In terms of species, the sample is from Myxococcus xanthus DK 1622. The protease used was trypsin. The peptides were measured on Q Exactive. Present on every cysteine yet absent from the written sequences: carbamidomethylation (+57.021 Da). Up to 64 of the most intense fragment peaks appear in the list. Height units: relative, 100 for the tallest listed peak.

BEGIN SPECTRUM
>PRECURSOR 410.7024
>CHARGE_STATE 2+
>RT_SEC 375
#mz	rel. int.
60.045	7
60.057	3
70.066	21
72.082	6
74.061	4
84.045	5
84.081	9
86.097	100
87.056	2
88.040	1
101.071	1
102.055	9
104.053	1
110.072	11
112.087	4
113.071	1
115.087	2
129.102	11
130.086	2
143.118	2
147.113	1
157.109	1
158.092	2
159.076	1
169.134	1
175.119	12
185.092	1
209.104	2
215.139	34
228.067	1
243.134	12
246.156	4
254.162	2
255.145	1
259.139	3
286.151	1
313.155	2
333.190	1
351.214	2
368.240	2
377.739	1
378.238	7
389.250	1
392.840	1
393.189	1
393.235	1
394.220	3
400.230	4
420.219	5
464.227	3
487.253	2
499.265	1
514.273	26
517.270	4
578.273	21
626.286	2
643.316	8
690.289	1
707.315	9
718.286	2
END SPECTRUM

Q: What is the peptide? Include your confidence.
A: LENAM(+15.99)AR, probability 99%

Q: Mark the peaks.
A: 175.119 -> y1 | 246.156 -> y2 | 393.189 -> y3 | 464.227 -> y4 | 578.273 -> y5 | 707.315 -> y6 | 243.134 -> b2 | 157.109 -> y1-18 | 158.092 -> y1-17 | 400.230 -> y4-64 | 514.273 -> y5-64 | 643.316 -> y6-64 | 690.289 -> y6-17 | 215.139 -> a2 | 84.045 -> Imm-E-18 | 86.097 -> Imm-L/I | 87.056 -> Imm-N | 102.055 -> Imm-E | 104.053 -> Imm-M | 112.087 -> Imm-R-17

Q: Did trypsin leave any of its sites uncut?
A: Count: 0.

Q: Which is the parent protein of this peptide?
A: Peptidyl-dipeptidase Dcp (dcp, Q1DA16), residues 330 to 336.